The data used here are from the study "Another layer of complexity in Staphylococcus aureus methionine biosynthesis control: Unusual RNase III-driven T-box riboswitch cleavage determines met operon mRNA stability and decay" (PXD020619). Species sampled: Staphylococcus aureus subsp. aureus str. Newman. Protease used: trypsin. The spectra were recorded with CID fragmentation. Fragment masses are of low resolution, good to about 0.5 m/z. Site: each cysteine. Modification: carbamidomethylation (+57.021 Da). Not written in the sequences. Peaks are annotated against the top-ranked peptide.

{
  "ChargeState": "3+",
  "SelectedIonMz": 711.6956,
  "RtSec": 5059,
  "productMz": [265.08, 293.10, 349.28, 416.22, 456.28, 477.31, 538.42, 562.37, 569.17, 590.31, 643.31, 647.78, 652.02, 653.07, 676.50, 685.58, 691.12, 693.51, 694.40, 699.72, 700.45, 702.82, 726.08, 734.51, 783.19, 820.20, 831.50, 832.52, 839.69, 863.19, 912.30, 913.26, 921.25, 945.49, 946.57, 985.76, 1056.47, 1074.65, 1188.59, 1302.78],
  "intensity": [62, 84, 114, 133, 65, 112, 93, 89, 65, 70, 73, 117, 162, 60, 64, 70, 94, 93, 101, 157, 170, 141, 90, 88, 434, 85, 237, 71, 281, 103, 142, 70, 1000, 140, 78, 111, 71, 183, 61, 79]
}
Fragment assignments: y4 = 477.31 | y5 +I = 590.31 | y7 +GS = 734.51 | y8 +P = 831.50 | y8++ = 416.22 | y9 +N = 945.49 | y12++ +HVI = 647.78 | y14++ +GV = 726.08 | y15++ +N = 783.19 | y16++ +I = 839.69 | y17++ +Y = 921.25 | y18++ +E = 985.76 | b2 +YE = 293.10 | b3 +Y = 456.28 | b4 +I = 569.17 | b9++ = 538.42 | b10 +I = 1188.59 | b11 +N = 1302.78 | b11++ = 652.02 | b12++ +P = 700.45 | b15-H2O++ = 820.20 | a2 = 265.08 | y8 isotope = 832.52 | y9 isotope = 946.57
Peptide: YEYINGVHVINPGSISQSR
Est. probability: 99%
PTMs: none; Monoisotopic mass: 2132.0651 Da; Precursor mass error: -0.0 ppm; Matched intensity: 71%; Cleavages seen: 12 of 18; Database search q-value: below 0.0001; Neutral mass: 2132.065 Da; Stretches of unproven order: G6-V7, H8-V9, G13-S14, S16-R19